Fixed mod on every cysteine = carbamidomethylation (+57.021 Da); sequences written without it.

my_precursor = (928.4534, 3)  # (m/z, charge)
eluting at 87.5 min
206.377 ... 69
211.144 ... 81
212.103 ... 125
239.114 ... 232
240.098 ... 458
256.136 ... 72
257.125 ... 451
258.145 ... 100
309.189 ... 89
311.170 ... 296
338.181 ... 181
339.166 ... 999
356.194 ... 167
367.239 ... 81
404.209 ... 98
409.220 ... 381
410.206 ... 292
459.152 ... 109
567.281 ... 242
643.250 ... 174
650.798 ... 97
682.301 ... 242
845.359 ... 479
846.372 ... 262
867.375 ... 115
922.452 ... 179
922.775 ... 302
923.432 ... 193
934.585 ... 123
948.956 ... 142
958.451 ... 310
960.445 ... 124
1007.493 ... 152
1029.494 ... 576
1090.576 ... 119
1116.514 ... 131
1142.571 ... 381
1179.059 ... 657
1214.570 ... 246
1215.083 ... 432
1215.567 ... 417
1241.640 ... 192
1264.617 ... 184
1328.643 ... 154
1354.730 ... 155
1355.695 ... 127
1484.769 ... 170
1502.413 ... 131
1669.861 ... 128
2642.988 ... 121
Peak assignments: 404.209 = y3, 567.281 = y4, 682.301 = y5, 845.359 = y6, 958.451 = y7, 1029.494 = y8, 1142.571 = y9, 1241.640 = y10, 1354.730 = y11, 1007.493 = y17 2+, 1179.059 = y20 2+, 1214.570 = y21 2+, 257.125 = b2, 356.194 = b3, 650.798 = b12 2+, 258.145 = y2-H2O, 239.114 = b2-H2O, 240.098 = b2-NH3, 338.181 = b3-H2O, 339.166 = b3-NH3, 409.220 = b4-H2O, 410.206 = b4-NH3, 867.375 = b8-H2O, 922.452 = prec-H2O 3+, 922.775 = prec-NH3 3+, 459.152 = PMDD internal
Best hit: QQVAPMDDETGKELVLALYDYQEK
ID confidence: secure
Modified residues: none | Calculated mass: 2782.3371 Da | Precursor mass error: +0.4 ppm | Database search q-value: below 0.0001 | From protein: Spectrin alpha chain, non-erythrocytic 1 (Sptan1, P16546) | Protein positions: 958-981 | Protein's organism: Mus musculus | Neutral mass: 2782.338 Da | Order taken from the database: P5-D7, D8-K12, Q22-K24

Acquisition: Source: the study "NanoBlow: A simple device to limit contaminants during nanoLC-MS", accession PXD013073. Sample organism: Mus musculus. Sample conditions: material: brain tryptic digest; dose: 100 ng peptide injected. Protease: trypsin. Fragmentation by HCD; spectra measured on Q Exactive.